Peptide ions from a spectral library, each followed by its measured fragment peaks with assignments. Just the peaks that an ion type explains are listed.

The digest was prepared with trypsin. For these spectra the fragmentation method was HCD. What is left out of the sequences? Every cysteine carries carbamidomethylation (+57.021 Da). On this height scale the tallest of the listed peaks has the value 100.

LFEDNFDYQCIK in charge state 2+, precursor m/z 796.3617
233.165 (100) (a2); 826.378 (36) (y6); 261.160 (36) (b2); 1331.557 (34) (y10); 1202.509 (31) (y9); 711.353 (31) (y5); 420.228 (27) (y3); 973.447 (21) (y7); 1087.492 (18) (y8); 1313.552 (13) (y10-H2O);
548.289 (13) (y4); 1479.639 (12) (y11 isotope); 277.119 (12) (FE internal); 249.125 (10) (FE-CO internal); 531.263 (9) (y4-NH3); 530.274 (9) (y4-H2O); 1478.631 (8) (y11); 262.119 (7) (NF internal); 260.196 (7) (y2); 1185.479 (6) (y9-NH3);
377.148 (6) (DNF internal); 292.130 (6) (YQ internal); 602.250 (6) (b5-NH3); 487.219 (5) (y7++); 279.096 (4) (DY internal); 390.199 (4) (b3); 505.228 (4) (b4); 567.189 (4) (DYQC internal); 230.077 (4) (DN internal); 809.349 (4) (y6-NH3)
Match confidence: 99%

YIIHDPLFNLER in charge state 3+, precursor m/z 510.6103
678.359 (100) (y5); 531.289 (97) (y4); 175.119 (57) (y1); 642.326 (47) (b5); 366.178 (45) (IHD internal); 417.247 (45) (y3); 253.093 (44) (HD internal); 249.160 (43) (a2); 888.494 (40) (y7); 852.463 (29) (b7);
251.151 (25) (IH internal); 304.163 (23) (y2); 514.265 (21) (y4-NH3); 739.382 (17) (b6); 199.181 (15) (II-CO internal); 661.330 (15) (y5-NH3); 321.666 (15) (b5++); 228.134 (14) (NL internal); 624.312 (14) (b5-H2O); 1003.518 (14) (y8);
200.139 (13) (NL-CO internal); 488.287 (12) (LFNL internal); 223.156 (11) (IH-CO internal); 227.175 (11) (II internal); 527.301 (11) (b4); 791.435 (10) (y6); 277.155 (8) (b2)
Match confidence: 99%

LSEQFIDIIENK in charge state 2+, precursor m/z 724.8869
731.397 (100) (y6); 991.549 (98) (y8); 844.481 (83) (y7); 261.156 (73) (y2); 503.285 (62) (y4); 390.200 (49) (y3); 183.113 (44) (b2-H2O); 173.129 (43) (a2); 201.123 (42) (b2); 372.190 (41) (y3-H2O);
345.140 (36) (SEQ internal); 616.371 (36) (y5); 312.156 (36) (b3-H2O); 1335.694 (31) (y11); 1102.582 (24) (y9-NH3); 1119.612 (24) (y9); 440.219 (22) (b4-H2O); 376.187 (21) (FID internal); 458.226 (19) (b4); 342.203 (17) (IDI internal);
492.212 (17) (SEQF internal); 551.298 (15) (y9-H2O++); 605.291 (15) (b5); 1248.646 (14) (y10); 244.131 (13) (y2-NH3); 577.303 (13) (a5); 1318.668 (12) (y11-NH3)
Match confidence: 99%

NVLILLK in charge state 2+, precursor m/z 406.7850
186.124 (100) (a2); 86.097 (50) (L/I immonium); 599.449 (39) (y5); 147.113 (34) (y1); 260.198 (34) (y2); 227.176 (31) (LI internal); 486.366 (26) (y4); 373.281 (25) (y3); 129.102 (22) (y1-H2O); 340.261 (21) (LIL internal);
214.119 (18) (b2); 130.087 (11) (y1-NH3); 87.055 (10) (a1); 199.181 (10) (LI-CO internal); 242.187 (4) (y2-H2O)
Match confidence: 98%

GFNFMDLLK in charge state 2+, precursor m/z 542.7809
120.081 (100) (F immonium); 177.103 (82) (a2); 766.419 (19) (y6); 147.113 (19) (y1); 880.467 (18) (y7); 129.103 (16) (y1-H2O); 619.356 (14) (y5); 863.447 (14) (y7-NH3); 205.099 (12) (b2); 260.197 (10) (y2);
488.314 (10) (y4)
Match confidence: 99%